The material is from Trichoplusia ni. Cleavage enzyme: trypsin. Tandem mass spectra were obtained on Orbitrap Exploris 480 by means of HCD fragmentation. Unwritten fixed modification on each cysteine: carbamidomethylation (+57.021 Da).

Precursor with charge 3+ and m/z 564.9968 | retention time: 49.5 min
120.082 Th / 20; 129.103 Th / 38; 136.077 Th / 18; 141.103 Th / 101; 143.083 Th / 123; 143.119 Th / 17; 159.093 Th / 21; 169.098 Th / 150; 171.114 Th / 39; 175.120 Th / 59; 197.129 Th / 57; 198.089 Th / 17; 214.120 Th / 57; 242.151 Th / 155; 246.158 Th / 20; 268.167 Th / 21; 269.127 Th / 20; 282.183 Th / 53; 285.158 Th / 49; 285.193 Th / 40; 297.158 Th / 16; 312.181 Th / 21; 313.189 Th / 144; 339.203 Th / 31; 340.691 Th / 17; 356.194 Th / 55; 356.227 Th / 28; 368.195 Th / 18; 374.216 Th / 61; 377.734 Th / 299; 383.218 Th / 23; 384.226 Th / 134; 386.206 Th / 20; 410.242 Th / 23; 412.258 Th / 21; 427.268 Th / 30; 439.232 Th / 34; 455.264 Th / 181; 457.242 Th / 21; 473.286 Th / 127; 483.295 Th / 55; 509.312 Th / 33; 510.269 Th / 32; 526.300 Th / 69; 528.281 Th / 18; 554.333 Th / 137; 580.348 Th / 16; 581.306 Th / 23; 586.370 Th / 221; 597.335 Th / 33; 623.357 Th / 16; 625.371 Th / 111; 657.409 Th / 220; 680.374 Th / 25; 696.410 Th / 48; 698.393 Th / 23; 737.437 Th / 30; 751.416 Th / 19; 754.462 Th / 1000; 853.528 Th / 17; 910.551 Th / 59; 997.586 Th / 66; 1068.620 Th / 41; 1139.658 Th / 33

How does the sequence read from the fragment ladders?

The precursor is at m/z 564.9968, its charge is 3+, and its neutral mass is 1691.969 Da.

y ladder as read from the C-terminus, with water plus a proton (19.018) as the base:
y1 175.120: +156.102 = R
y2 246.158: +71.038 = A
y3 374.216: +128.058 = Q
y4 473.286: +99.070 = V
y5 586.370: +113.084 = L/I
y6 657.409: +71.039 = A
y7 754.462: +97.053 = P
y8 853.528: +99.066 = V
y9 910.551: +57.023 = G
y10 997.586: +87.035 = S
y11 1068.620: +71.034 = A
y12 1139.658: +71.038 = A
What is left from the last y ion to MH+: 553.32 = a gap of unknown composition

Beginning at a proton (1.007), read the b ions from the N-terminus:
b2 143.083: +142.076 = a mass that would fit A + A
b3 242.151: +99.068 = V
b4 313.189: +71.038 = A
b5 384.226: +71.037 = A
b6 455.264: +71.038 = A
b7 554.333: +99.069 = V
b8 625.371: +71.038 = A
b9 696.410: +71.039 = A

Together the steps give {142.076}VAAAVAASGVPALVQAR, with each open stretch written as its mass. Leu and Ile weigh the same, so both are written L.

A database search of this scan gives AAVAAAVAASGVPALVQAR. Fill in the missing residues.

AA accounts for the 142.076 gap (calc. 142.074).
Whole peptide: calculated 1691.968 Da, measured 1691.969.

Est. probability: 99%
Marked peaks:
y(1)	175.120
y(2)	246.158
y(3)	374.216
y(4)	473.286
y(5)	586.370
y(6)	657.409
y(7)	754.462
y(7)(2+)	377.734
y(8)	853.528
y(8)(2+)	427.268
y(9)	910.551
y(10)	997.586
y(11)	1068.620
y(12)	1139.658
b(2)	143.083
b(3)	242.151
b(4)	313.189
b(5)	384.226
b(6)	455.264
b(7)	554.333
b(8)	625.371
b(9)	696.410
y(7)-NH3	737.437
y(11)-NH3(2+)	526.300
a(4)	285.193
PA-CO internal	141.103
AV-CO internal	143.119
PA internal	169.098
AV internal	171.114
VP internal	197.129
AAA internal	214.120
VPA internal	268.167
PAL internal	282.183
ALVQ internal	412.258
PALVQ internal	509.312
PALVQA internal	580.348